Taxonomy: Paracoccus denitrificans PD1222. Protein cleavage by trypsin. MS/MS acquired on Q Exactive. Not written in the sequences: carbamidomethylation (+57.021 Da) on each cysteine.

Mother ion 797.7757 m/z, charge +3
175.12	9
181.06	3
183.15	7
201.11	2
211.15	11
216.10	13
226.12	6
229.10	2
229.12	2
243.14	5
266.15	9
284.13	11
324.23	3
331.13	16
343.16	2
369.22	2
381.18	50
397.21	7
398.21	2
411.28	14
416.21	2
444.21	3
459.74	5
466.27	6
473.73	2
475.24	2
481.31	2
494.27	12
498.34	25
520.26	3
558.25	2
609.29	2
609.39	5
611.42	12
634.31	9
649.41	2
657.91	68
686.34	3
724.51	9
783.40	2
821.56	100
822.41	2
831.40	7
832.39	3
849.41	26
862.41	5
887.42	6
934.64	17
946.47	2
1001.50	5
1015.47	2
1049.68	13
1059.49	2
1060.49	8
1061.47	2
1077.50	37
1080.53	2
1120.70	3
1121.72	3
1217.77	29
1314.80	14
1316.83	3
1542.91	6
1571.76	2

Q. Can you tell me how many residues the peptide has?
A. The peptide is 21 residues long.

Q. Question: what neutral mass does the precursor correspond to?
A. 2390.305 Da, found by subtracting 1.00728 from the m/z and multiplying the difference by 3.

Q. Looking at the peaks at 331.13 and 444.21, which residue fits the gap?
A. The residue matching the gap of 113.08 is leucine or isoleucine (L/I), residue mass 113.08.

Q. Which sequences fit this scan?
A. SQDLNKYPMPPADLPLLPILR
P(correct): 99%
Competing matches: nothing close

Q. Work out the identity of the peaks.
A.
175.12,y1
183.15,int. LP-CO
201.11,int. PM-CO
211.15,int. LP
216.10,b2
229.10,int. PM
229.12,int. DL
243.14,int. NK
266.15,int. PPA
284.13,int. PAD
324.23,int. LPL
331.13,b3
343.16,int. DLN
381.18,int. PPAD
397.21,int. PADL
411.28,y7++
416.21,b7-H2O++
444.21,b4
473.73,b8++
481.31,y4-NH3
498.34,y4
558.25,b5
609.39,y11++
611.42,y5
657.91,y12++
686.34,b6
724.51,y6
821.56,y7
831.40,b7-H2O
832.39,b7-NH3
849.41,b7
934.64,y8
946.47,b8
1049.68,y9
1059.49,b9-H2O
1060.49,b9-NH3
1077.50,b9
1120.70,y10
1217.77,y11
1314.80,y12
1542.91,y14